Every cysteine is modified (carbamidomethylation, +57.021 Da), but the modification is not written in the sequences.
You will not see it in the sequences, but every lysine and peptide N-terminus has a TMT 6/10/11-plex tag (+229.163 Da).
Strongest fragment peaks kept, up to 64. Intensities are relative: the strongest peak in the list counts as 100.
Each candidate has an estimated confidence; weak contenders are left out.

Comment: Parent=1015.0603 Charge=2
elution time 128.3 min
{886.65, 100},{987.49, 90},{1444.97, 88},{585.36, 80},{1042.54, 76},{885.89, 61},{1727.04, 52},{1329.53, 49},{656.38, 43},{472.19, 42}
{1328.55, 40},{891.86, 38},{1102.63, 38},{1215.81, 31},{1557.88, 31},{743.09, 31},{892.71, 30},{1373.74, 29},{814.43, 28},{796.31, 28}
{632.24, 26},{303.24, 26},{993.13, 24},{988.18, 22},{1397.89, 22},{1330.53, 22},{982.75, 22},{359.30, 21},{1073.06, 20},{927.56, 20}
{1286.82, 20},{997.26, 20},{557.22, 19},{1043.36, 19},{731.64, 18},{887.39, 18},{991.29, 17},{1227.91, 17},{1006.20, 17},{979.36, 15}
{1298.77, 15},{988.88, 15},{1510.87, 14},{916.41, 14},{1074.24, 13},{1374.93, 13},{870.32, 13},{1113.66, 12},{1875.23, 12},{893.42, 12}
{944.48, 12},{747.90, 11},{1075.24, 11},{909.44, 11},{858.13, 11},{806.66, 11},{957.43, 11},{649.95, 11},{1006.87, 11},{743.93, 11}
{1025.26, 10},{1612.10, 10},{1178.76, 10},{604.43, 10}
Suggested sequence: ELIASAIDANAVLTDQR
Confidence: high, 99%
Modifications: only the fixed ones
Formula: C84[13C]4H150N23[15N]O30
Theoretical neutral mass: 2028.1054 Da
Precursor error: +0.3 ppm
Share of listed intensity explained: 58%
Cleavages seen: 15 of 16
Protein match: E3 ubiquitin-protein ligase (PAPYR_3188, A0ABQ8UN07)
Residues: 610-626
Organism: Paratrimastix pyriformis
Order not fixed by the main ion series: Q16-R17
Peak labels: 987.49 (y(9)) | 1444.97 (y(14)) | 585.36 (b(3)) | 1042.54 (b(8)) | 1727.04 (b(15)) | 656.38 (b(4)) | 472.19 (b(2)) | 1102.63 (y(10)) | 1215.81 (y(11)) | 1557.88 (y(15)) | 1373.74 (y(13)) | 814.43 (b(6)) | 796.31 (b(6)-H2O) | 632.24 (y(5)) | 303.24 (y(2)) | 1397.89 (b(12)) | 359.30 (b(1)) | 927.56 (b(7)) | 1286.82 (y(12)) | 557.22 (a(3)) | 1043.36 (b(8) iso1) | 731.64 (y(6)) | 1227.91 (b(10)) | 1006.20 (parent-H2O++) | 1298.77 (b(11)) | 1510.87 (b(13)) | 916.41 (y(8)) | 1374.93 (y(13) iso1) | 1113.66 (b(9)) | 909.44 (b(7)-H2O) | 1006.87 (parent-NH3++) | 1612.10 (b(14))

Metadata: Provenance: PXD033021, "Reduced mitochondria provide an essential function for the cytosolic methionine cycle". The sample comes from Paratrimastix pyriformis. Differential centrifugation fractions (9 pellets plus cytosol); SP3 trypsin digestion; TMT10plex labelling; pooled and high-pH reversed-phase fractionated into 8 fractions; nanoLC on 50 cm EASY-Spray column, Orbitrap Fusion SPS-MS3. Sample conditions: material: cells; tmt channels: differential centrifugation subcellular fractions (LOPIT). Digested with trypsin. How were the spectra acquired? On Orbitrap Fusion, using CID. Fragment masses are of low resolution, good to about 0.5 m/z.